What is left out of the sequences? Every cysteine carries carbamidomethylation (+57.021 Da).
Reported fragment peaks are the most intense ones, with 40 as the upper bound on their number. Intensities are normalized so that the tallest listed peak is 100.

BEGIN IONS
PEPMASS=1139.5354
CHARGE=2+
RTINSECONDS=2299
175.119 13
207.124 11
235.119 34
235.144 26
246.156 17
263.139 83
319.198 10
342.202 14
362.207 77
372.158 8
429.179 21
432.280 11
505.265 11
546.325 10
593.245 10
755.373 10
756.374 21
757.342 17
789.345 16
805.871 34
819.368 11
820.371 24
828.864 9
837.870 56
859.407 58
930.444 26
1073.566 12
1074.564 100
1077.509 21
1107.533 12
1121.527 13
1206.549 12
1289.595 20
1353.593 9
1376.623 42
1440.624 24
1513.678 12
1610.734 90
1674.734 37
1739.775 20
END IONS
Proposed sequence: VYVIEPHSM(ox)EFAPCQVEAR (confidence 0.99)
Protein match: Nuclear pore membrane glycoprotein 210 (NUP210, Q8TEM1) | Location: 530-548 | Species: Homo sapiens
Ion assignments:
175.119 → y1
207.124 → int(PH-CO)
235.119 → int(PH)
235.144 → a2
246.156 → y2
263.139 → b2
342.202 → int(VIE)
362.207 → b3
505.265 → int(YVIE)
757.342 → y13-CH4SO^2
789.345 → y13^2
805.871 → y14-CH4SO^2
828.864 → y14-H2O^2
837.870 → y14^2
859.407 → y7
930.444 → y8
1077.509 → y9
1107.533 → precursor-CH4SO^2
1206.549 → y10
1289.595 → y11-CH4SO
1353.593 → y11
1376.623 → y12-CH4SO
1440.624 → y12
1513.678 → y13-CH4SO
1610.734 → y14-CH4SO
1674.734 → y14
1739.775 → y15-CH4SO

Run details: Sampled organism(s): Homo sapiens. Conditions of this sample: clinical group: histologically normal; time: fetal; material: testis; extract: basic reversed-phase peptide fractionation; method: basic reversed-phase fractionation, LTQ Orbitrap Elite; fraction: 09. The digestion used trypsin. Tandem mass spectra were obtained by HCD.